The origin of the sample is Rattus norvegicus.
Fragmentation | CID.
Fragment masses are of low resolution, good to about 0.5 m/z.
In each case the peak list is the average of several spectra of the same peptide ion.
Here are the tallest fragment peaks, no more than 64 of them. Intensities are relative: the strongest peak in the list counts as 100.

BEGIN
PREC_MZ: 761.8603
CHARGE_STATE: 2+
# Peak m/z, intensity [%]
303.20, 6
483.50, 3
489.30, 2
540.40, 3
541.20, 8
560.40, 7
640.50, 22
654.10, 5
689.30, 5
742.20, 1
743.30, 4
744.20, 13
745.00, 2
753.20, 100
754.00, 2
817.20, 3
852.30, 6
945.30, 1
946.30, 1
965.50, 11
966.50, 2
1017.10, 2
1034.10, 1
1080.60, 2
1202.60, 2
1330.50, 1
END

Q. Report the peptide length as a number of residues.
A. Number of residues: 13.

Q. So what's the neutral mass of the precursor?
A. A neutral mass of 1521.706 Da follows from (m/z − 1.00728) × 2.

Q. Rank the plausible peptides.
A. QDAQDLYEAGEKR - confident, 99%

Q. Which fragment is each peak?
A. 753.20 is prec-H2O++, 640.50 is y11++, 965.50 is y8+, 541.20 is b5-NH3+, 560.40 is y5+, 852.30 is y7+, 303.20 is y2+, 689.30 is y6+, 654.10 is b6-NH3+, 817.20 is b7-NH3+, 483.50 is y8++, 966.50 is y8+ 13C, 1202.60 is b11-H2O+, 1080.60 is y9+, 489.30 is y4+, 1330.50 is b12-H2O+, 946.30 is b8-NH3+, 945.30 is b8-H2O+

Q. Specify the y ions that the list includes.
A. y2, y4, y5, y6, y7, y8, y9 and y11.

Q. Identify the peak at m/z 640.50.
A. That peak, m/z 640.50, is y11++: the last 11 residues (AQDLYEAGEKR), charge 2+.

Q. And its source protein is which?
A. Annexin A4 (Anxa4, P55260), residues 173 to 185.

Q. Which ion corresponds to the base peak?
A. m/z 753.20: prec-H2O++, the whole peptide after loss of water.